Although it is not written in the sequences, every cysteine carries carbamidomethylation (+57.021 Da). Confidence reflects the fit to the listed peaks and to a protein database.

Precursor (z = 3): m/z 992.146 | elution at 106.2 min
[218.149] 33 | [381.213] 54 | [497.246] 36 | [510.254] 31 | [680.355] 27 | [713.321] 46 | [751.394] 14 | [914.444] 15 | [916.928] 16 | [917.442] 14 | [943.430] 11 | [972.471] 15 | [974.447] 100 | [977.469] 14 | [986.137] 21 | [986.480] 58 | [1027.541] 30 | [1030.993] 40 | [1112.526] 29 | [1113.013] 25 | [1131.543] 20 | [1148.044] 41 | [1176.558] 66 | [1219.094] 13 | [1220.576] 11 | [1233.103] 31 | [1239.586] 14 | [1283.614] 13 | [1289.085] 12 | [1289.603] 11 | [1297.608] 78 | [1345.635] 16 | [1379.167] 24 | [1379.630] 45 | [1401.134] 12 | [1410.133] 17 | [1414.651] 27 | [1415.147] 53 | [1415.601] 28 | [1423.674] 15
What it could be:
  RPQDTDMVIFRENTEDIYAGIEYAK: very strong
Monoisotopic mass: 2973.4178 Da | Explained intensity: 80% | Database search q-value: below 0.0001 | Protein: Isocitrate dehydrogenase [NADP] (BATR1942_12350, A0ABM5M049) | Protein positions: 134-158 | Order not shown by the fragments: R1-D4, T5-D6, M7-V8, I9-E15
Annotation: 218.149 y_2, 381.213 y_3, 510.254 y_4, 680.355 y_6, 751.394 y_7, 914.444 y_8, 1027.541 y_9, 1131.543 y_19²⁺, 1239.586 y_21²⁺, 497.246 b_4, 713.321 b_6, 943.430 b_8, 916.928 b_15²⁺, 974.447 b_16²⁺, 1030.993 b_17²⁺, 1112.526 b_18²⁺, 1148.044 b_19²⁺, 1176.558 b_20²⁺, 1233.103 b_21²⁺, 1297.608 b_22²⁺, 1379.167 b_23²⁺, 1414.651 b_24²⁺, 1401.134 y_24-NH3²⁺, 1289.085 b_22-NH3²⁺, 986.137 p-H2O³⁺, 986.480 p-NH3³⁺, 1415.147 b_24²⁺ M+1

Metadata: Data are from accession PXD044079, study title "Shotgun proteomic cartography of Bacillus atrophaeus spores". The material is from Bacillus atrophaeus ATCC 9372. Recorded for this sample: strain: ATCC 9372; material: spores; extract: SDS-PAGE single band, trypsin digest. Protease used: trypsin. Analysis was carried out on Q Exactive HF.